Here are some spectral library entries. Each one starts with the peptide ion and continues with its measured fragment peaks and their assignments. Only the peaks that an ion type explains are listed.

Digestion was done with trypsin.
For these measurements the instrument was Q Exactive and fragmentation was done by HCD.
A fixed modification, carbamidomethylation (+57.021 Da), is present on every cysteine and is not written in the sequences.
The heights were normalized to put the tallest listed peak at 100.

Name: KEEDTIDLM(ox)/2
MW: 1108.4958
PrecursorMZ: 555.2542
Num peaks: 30
84.045 2 imm(E-18)
84.081 25 imm(K-17)
86.097 35 imm(L/I)
101.108 2 a(1)
102.055 4 imm(E)
166.053 100 y(1)
201.123 3 int. ID-28
215.138 9 y(2)-64
229.118 2 int. ID
230.149 2 a(2)
240.134 4 b(2)-18
258.144 3 b(2)
279.136 18 y(2)
328.113 2 int. EDT-18
330.165 5 y(3)-64
346.123 2 int. EDT
369.176 2 b(3)-18
376.153 2 y(3)-18
387.186 4 b(3)
394.163 1 y(3)
484.203 2 b(4)-18
502.214 4 b(4)
585.248 3 b(5)-18
603.260 5 b(5)
688.350 2 a(6)
698.334 3 b(6)-18
716.342 5 b(6)
813.357 3 b(7)-18
831.369 15 b(7)
944.454 4 b(8)
Chance of being right: 99%

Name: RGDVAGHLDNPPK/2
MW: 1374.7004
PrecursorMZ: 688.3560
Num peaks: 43
110.072 9 imm(H)
129.102 7 y(1)-18
130.086 4 y(1)-17
147.113 8 y(1)
184.108 3 int. NP-28
195.113 4 int. PP
212.103 3 int. NP
226.155 8 y(2)-18
244.165 36 y(2)
323.207 8 y(3)-18
329.156 20 b(3)
341.218 100 y(3)
347.175 14 b(7)^2
403.717 7 b(8)^2
428.225 3 b(4)
437.250 3 y(4)-18
438.234 10 y(4)-17
455.261 24 y(4)
461.230 17 b(9)^2
499.262 4 b(5)
509.247 5 b(10)-18^2
509.740 9 b(10)-17^2
518.252 50 b(10)^2
553.263 2 y(5)-17
556.284 8 b(6)
558.266 2 b(11)-17^2
566.778 27 b(11)^2
570.288 4 y(5)
665.348 4 a(7)
679.352 7 prec-18^2
679.846 20 prec-17^2
683.371 2 y(6)
693.342 11 b(7)
778.431 5 a(8)
806.426 8 b(8)
877.454 2 y(8)
904.427 5 b(9)-17
921.453 52 b(9)
1007.500 7 a(10)
1017.485 2 b(10)-18
1018.470 8 b(10)-17
1035.496 50 b(10)
1047.558 4 y(10)
Chance of being right: 99%

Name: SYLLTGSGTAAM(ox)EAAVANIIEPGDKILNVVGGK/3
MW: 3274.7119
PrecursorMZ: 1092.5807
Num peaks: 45
227.175 8 int. LL
251.103 100 b(2)
261.156 19 y(3)
277.155 5 int. YL
310.212 6 int. LLT-18
328.223 5 int. LLT
346.176 5 b(3)-18
348.122 7 int. AM(ox)E
360.224 16 y(4)
364.187 87 b(3)
391.162 4 int. TAAM(ox)
398.204 7 int. PGDK
419.159 6 int. AAM(ox)E
459.293 6 y(5)
477.271 11 b(4)
560.308 6 b(5)-18
573.337 10 y(6)
578.319 8 b(5)
598.854 14 y(12)^2
686.419 11 y(7)
704.363 4 b(7)-18
799.504 5 y(8)
927.599 8 y(9)
954.055 5 y(19)^2
1131.130 4 y(23)-64^2
1163.130 6 y(23)^2
1163.630 10 y(23)^2 13C
1179.684 4 y(12)-17
1196.701 66 y(12)
1277.682 8 y(26)^2
1307.736 6 y(13)-18
1321.199 5 y(27)^2
1325.744 24 y(13)
1349.709 14 y(28)^2
1368.234 4 y(29)-64^2
1391.728 4 y(29)-17^2
1400.233 12 y(29)^2
1438.831 25 y(14)
1551.918 7 y(15)
1665.957 14 y(16)
1736.992 25 y(17)
1836.058 9 y(18)
1907.097 7 y(19)
1908.098 10 y(19) 13C
1978.136 4 y(20)
Chance of being right: 99%

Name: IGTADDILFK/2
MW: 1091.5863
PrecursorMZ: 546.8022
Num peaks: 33
84.081 9 imm(K-17)
86.097 100 imm(L/I)
88.040 1 imm(D)
120.081 9 imm(F)
129.102 12 y(1)-18
130.086 5 y(1)-17
143.118 6 a(2)
145.097 4 int. TA-28
147.113 9 y(1)
155.081 2 int. TA-18
159.076 2 int. GT
171.113 10 b(2)
173.092 2 int. TA
201.123 2 int. DI-28
229.118 2 int. DI
254.150 1 b(3)-18
272.160 2 b(3)
294.181 7 y(2)
302.098 1 int. ADD
344.145 2 int. DDI
407.265 5 y(3)
415.182 1 int. ADDI
481.253 7 y(9)-18^2
520.349 3 y(4)
555.240 2 b(6)-18
573.251 1 b(6)
635.375 2 y(5)
668.325 2 b(7)-18
750.402 5 y(6)
821.439 5 y(7)
922.487 3 y(8)
961.497 4 y(9)-18
979.508 10 y(9)
Chance of being right: 99%

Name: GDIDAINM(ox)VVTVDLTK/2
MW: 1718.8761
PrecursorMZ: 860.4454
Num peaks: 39
129.102 37 y(1)-18
130.086 17 y(1)-17
147.113 32 y(1)
157.133 18 int. AI-28
159.076 15 int. DA-28
173.055 16 b(2)
183.113 17 int. VT-18
185.128 16 int. AI
187.071 27 int. DA
201.123 42 int. VT
215.139 16 int. LT
228.134 15 int. IN
229.118 62 int. DI
248.160 49 y(2)
258.144 21 a(3)
262.085 43 int. NM(ox)
286.139 42 b(3)
300.155 50 int. IDA
316.149 23 int. TVD
344.145 14 int. DID
361.153 33 int. NM(ox)V
361.244 36 y(3)
383.155 19 b(4)-18
401.166 40 b(4)
444.209 33 a(5)
454.192 20 b(5)-18
460.222 18 int. NM(ox)VV
472.203 97 b(5)
476.271 84 y(4)
575.341 30 y(5)
585.287 15 b(6)
676.386 100 y(6)
775.454 92 y(7)
874.523 51 y(8)
1021.561 22 y(9)
1071.606 73 y(10)-64
1135.602 77 y(10)
1184.685 22 y(11)-64
1248.686 27 y(11)
Chance of being right: 99%